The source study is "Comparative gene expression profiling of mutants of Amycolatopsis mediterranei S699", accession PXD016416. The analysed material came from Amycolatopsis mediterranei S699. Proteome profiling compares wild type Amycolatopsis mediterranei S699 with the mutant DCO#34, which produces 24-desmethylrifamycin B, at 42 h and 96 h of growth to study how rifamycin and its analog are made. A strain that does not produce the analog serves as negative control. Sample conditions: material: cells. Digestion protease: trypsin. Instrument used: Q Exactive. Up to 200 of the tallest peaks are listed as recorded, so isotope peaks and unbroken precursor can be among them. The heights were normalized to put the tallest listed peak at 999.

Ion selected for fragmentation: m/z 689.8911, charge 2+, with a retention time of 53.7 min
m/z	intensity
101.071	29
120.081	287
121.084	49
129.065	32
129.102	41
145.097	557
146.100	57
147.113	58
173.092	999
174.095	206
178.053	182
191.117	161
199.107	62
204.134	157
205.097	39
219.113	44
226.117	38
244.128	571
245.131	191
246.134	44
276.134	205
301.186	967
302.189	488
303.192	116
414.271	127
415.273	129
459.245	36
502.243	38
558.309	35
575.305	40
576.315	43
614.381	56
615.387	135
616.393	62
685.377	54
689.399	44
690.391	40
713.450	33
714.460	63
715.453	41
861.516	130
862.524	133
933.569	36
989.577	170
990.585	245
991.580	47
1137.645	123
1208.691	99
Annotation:
mz,ion
147.113,y1 +K
204.134,y2 +G
301.186,y3 +P
414.271,y4 +L
614.381,y6 +SL
713.450,y7 +V
173.092,b2 +TA
244.128,b3 +A
129.102,y1-H2O
226.117,b3-H2O
145.097,a2
101.071,internal GA-CO
129.065,internal GA
191.117,internal AF-CO
205.097,internal FG
219.113,internal AF
276.134,internal AFG
120.081,imm. F
121.084,imm. F+i
146.100,a2+i
174.095,b2+i
245.131,b3+i
246.134,b3+2i
Peptide: TAAFGAFVSLLPGK
Conf.: secure, 99%
Mods: none | Mass error: +1.5 ppm | Matched intensity: 66% | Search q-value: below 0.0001 | Protein's organism: Amycolatopsis mediterranei | Stretches of unproven order: T1-A2, F4-F7, S9-L10